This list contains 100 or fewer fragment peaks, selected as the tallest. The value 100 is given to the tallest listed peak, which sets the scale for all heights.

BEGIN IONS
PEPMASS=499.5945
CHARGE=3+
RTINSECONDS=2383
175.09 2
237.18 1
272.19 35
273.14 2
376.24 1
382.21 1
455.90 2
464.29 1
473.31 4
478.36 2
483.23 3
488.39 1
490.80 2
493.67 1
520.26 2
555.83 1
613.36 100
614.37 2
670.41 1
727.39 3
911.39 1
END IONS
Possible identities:
1. (tmt)-PHLGEFEADPR: 99%
Formula: C64[13C]4H102N17[15N]O20
Matched intensity: 82%
Bonds covered: 2 of 10
Source protein: UMP-CMP kinase 2, mitochondrial (CMPK2, Q5EBM0)
Residues the ladder does not order: P1-E7, A8-D9, P10-R11
Interpreted peaks: 272.19 (y2), 520.26 (b7^2+), 613.36 (b9^2+)

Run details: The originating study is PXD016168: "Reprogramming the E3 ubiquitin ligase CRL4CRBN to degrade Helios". Species: Homo sapiens. The sample: run type: fraction series; strain: Jurkat; material: cells; health: T-cell acute lymphoblastic leukemia cell line; time: 4 hours; tmt channels: vehicle (DMSO) x3, ALV1 1 µM, ALV2 1 µM; fraction: 1. Digested with trypsin. Mass spectrometer: Orbitrap Fusion Lumos. Fragmentation method: CID. Fragments were measured at unit resolution, so match them within 0.5 m/z.